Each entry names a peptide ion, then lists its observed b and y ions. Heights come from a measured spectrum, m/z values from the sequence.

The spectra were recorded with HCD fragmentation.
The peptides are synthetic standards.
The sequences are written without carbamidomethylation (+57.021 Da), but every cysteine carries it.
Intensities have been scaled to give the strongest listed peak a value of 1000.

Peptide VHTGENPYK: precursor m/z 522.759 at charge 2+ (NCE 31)
(147.1128 150) "y1" / (237.1346 740) "b2" / (338.1823 50) "b3" / (407.2289 220) "y3" / (473.2249 610) "y8++"
(638.2892 230) "b6" / (707.3359 220) "y6" / (808.3835 1000) "y7"

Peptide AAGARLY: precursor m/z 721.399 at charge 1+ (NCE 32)
(143.0815 70) "b2" / (200.1030 250) "b3" / (271.1401 220) "b4" / (295.1652 110) "y2" / (427.2412 1000) "b5"
(451.2664 80) "y3" / (540.3253 300) "b6" / (579.3250 50) "y5" / (650.3621 30) "y6"

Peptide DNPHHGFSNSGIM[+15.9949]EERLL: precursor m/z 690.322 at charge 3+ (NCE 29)
(132.1019 170) "y1" / (230.0771 150) "b2" / (245.1860 50) "y2" / (401.2871 120) "y3" / (403.7075 170) "y6++"
(446.6884 100) "b8++" / (460.2495 90) "y7++" / (464.1888 50) "b4" / (503.7099 160) "b9++" / (530.3297 240) "y4"
(532.2762 40) "y9++" / (547.2260 140) "b10++" / (575.7367 380) "b11++" / (601.2477 70) "b5" / (632.2787 70) "b12++"
(659.3723 510) "y5" / (805.3376 110) "b7" / (806.4077 1000) "y6" / (912.8895 60) "b16++" / (919.4918 110) "y7"
(920.4440 140) "y16++" / (976.5132 190) "y8" / (1063.5452 120) "y9" / (1093.4446 50) "b10" / (1150.4661 160) "b11"

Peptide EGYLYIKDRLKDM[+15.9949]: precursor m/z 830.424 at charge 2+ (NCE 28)
(166.0532 163) "y1" / (187.0713 122) "b2" / (281.0802 184) "y2" / (350.1347 775) "b3" / (409.1751 163) "y3"
(463.2187 245) "b4" / (599.3184 265) "y9++" / (626.2820 347) "b5" / (655.8605 347) "y10++" / (678.3604 286) "y5"
(690.3877 612) "b11++" / (737.3922 143) "y11++" / (747.9012 1000) "b12++" / (765.9029 306) "y12++" / (793.3873 306) "y6"
(921.4822 673) "y7" / (982.4880 163) "b8" / (1034.5663 490) "y8" / (1197.6296 510) "y9" / (1379.7682 102) "b11"

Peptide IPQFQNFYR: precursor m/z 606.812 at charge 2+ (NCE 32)
(175.1190 700) "y1" / (211.1441 50) "b2" / (338.1823 70) "y2" / (339.2027 20) "b3" / (485.2507 50) "y3"
(550.2696 1000) "y8++" / (599.2936 160) "y4" / (727.3522 230) "y5" / (728.3726 50) "b6" / (874.4206 780) "y6"
(1002.4792 470) "y7" / (1099.5320 190) "y8"

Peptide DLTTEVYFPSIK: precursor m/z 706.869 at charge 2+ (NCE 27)
(147.1128 120) "y1" / (229.1183 700) "b2" / (260.1969 40) "y2" / (330.1660 410) "b3" / (347.2289 70) "y3"
(431.2137 120) "b4" / (444.2816 970) "y4" / (491.7658 10) "y8++" / (560.2562 150) "b5" / (591.3501 530) "y5"
(592.8135 70) "y10++" / (659.3246 130) "b6" / (754.4134 1000) "y6" / (822.3880 50) "b7" / (853.4818 840) "y7"
(969.4564 30) "b8" / (982.5244 640) "y8" / (1083.5721 640) "y9" / (1184.6198 420) "y10"

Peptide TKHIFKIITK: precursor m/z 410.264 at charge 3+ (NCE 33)
(147.1128 1000) "y1" / (230.1499 400) "b2" / (248.1605 930) "y2" / (361.2445 480) "y3" / (367.2088 280) "b3"
(378.2318 130) "b6++" / (434.7738 90) "b7++" / (474.3286 390) "y4" / (480.2929 240) "b4" / (491.3158 70) "b8++"
(500.3211 360) "y8++" / (602.4236 170) "y5" / (627.3613 80) "b5" / (749.4920 310) "y6" / (755.4563 60) "b6"
(862.5760 110) "y7" / (868.5403 40) "b7"